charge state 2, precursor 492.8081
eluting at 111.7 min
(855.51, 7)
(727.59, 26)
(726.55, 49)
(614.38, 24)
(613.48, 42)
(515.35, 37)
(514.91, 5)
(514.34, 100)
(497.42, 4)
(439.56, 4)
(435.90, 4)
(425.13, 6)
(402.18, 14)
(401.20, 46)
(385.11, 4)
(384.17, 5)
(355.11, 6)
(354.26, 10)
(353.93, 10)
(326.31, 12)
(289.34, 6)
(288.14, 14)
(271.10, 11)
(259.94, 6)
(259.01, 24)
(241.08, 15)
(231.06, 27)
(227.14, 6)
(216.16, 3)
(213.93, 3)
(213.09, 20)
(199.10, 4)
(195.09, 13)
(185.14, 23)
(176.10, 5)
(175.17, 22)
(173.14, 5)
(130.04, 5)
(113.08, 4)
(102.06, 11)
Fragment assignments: 175.17 y1+ | 288.14 y2+ | 401.20 y3+ | 514.34 y4+ | 613.48 y5+ | 726.55 y6+ | 855.51 y7+ | 259.01 b2+ | 271.10 y2-NH3+ | 384.17 y3-NH3+ | 497.42 y4-NH3+ | 241.08 b2-H2O+ | 354.26 b3-H2O+ | 102.06 a1+ | 231.06 a2+ | 402.18 y3+ M+1 | 727.59 y6+ M+1
Suggested sequence: EELVILLR, probability 99%
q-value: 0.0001
Source protein: BPI fold-containing family B member 1 (Bpifb1, Q61114)
Location: 299-306
Protein's organism: Mus musculus
Observed mass: 983.602 Da
Order not fixed by the main ion series: none

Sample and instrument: Biological source: Mus musculus. Digest: trypsin. Fragment tolerance: 0.5 m/z.